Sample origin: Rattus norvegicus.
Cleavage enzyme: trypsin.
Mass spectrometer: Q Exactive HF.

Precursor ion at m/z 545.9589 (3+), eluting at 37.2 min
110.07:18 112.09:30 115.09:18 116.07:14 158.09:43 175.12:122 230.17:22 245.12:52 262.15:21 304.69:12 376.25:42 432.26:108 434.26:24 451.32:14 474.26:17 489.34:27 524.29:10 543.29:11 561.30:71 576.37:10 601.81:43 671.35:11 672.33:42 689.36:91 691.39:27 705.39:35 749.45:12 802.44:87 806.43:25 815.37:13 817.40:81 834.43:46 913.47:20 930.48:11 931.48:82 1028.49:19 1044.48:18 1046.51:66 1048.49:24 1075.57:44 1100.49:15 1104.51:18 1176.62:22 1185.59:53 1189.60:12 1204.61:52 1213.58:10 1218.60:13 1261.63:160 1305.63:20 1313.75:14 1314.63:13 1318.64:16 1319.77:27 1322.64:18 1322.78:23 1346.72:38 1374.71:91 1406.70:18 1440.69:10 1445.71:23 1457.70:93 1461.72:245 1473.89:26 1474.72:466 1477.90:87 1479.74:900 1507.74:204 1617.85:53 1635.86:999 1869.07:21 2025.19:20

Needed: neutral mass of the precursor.
1634.855 Da [(m/z − 1.00728) × 3].

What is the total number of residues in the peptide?
11 residues long.

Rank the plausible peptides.
[+304.2071]-ERDELQEGLSR, probability 99%

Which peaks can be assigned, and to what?
m/z 112.09: imm R-NH3
m/z 158.09: y1-NH3
m/z 175.12: y1
m/z 245.12: y2-NH3
m/z 262.15: y2
m/z 432.26: y4
m/z 434.26: b1
m/z 474.26: b5++
m/z 543.29: y5-H2O
m/z 561.30: y5
m/z 601.81: y10++
m/z 671.35: y6-H2O
m/z 672.33: y6-NH3
m/z 689.36: y6
m/z 705.39: b3
m/z 802.44: y7
m/z 806.43: a4
m/z 817.40: b4-NH3
m/z 834.43: b4
m/z 913.47: y8-H2O
m/z 930.48: b5-NH3
m/z 931.48: y8
m/z 1046.51: y9
m/z 1075.57: b6
m/z 1176.62: a7
m/z 1185.59: y10-NH3
m/z 1204.61: b7
m/z 1261.63: b8
m/z 1346.72: a9
m/z 1374.71: b9
m/z 1635.86: parent

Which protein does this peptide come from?
Rab GTPase-binding effector protein 2 (Rabep2, Q62835), residues 297 to 307.

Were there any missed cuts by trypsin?
Cleavage was missed after R2, for a total of 1.

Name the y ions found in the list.
y1, y2, y4, y5, y6, y7, y8, y9 and y10.